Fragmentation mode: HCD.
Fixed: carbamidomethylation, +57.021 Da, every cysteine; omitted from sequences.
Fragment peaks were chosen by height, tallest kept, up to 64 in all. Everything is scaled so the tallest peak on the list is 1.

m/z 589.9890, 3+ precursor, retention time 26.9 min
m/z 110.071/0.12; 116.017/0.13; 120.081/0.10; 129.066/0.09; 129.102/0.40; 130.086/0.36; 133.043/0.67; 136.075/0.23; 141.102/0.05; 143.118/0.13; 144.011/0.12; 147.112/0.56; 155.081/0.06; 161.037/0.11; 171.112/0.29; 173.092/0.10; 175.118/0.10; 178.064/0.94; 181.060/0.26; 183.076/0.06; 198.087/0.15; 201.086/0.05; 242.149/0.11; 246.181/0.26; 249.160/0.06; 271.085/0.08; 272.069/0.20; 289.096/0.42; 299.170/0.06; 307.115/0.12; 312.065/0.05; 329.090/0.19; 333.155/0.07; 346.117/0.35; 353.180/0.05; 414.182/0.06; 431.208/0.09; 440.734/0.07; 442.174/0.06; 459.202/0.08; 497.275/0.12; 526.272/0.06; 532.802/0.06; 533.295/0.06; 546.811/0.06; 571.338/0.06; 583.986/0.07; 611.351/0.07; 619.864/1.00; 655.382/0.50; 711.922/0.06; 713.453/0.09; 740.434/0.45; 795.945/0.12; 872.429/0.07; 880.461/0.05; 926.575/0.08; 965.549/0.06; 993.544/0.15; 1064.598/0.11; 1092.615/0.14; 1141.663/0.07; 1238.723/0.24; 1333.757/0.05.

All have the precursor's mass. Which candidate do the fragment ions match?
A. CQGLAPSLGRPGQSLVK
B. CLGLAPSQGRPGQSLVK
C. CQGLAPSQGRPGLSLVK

C (CQGLAPSQGRPGLSLVK). Tally of matched b and y ions: 12 for A, 2 for B and 14 for C.

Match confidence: 0.99
Peak labels: 129.102 y1-H2O, 130.086 y1-NH3, 133.043 a1, 143.118 internal-GL-CO, 147.112 y1, 155.081 internal-PG, 171.112 internal-GL, 242.149 internal-GLA, 246.181 y2, 271.085 b2-H2O, 272.069 b2-NH3, 289.096 b2, 299.170 internal-QGL, 329.090 b3-NH3, 346.117 b3, 431.208 a4, 442.174 b4-NH3, 459.202 b4, 526.272 internal-PSQGR, 571.338 y11 2+, 583.986 parent-H2O 3+, 611.351 y12-NH3 2+, 619.864 y12 2+, 655.382 y13 2+, 711.922 y14 2+, 713.453 y7, 740.434 y15 2+, 795.945 y16-NH3 2+, 926.575 y9, 1141.663 y11, 1238.723 y12